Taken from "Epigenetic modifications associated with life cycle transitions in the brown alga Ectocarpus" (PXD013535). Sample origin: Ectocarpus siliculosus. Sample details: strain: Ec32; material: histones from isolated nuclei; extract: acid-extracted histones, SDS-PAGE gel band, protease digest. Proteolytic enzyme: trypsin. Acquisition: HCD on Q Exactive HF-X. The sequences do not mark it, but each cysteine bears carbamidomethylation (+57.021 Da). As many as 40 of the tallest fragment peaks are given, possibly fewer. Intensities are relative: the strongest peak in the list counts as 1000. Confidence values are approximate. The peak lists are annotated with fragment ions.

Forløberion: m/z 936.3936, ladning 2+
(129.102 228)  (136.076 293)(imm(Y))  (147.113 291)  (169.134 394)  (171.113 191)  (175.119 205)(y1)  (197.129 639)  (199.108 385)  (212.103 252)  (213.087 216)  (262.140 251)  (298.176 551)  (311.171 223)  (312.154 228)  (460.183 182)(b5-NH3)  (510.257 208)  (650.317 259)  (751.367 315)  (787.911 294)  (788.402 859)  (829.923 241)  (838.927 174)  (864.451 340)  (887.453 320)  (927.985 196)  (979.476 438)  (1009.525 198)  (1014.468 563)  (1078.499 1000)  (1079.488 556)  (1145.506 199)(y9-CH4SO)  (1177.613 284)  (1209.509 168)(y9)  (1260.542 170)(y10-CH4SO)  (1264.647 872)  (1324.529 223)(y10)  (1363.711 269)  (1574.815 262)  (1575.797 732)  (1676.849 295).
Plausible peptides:
1) GFTGNADM(+15.99)PYDFFMSR (40%)
2) GFTGNADMPYDFFM(+15.99)SR (20%)
Localization is not certain.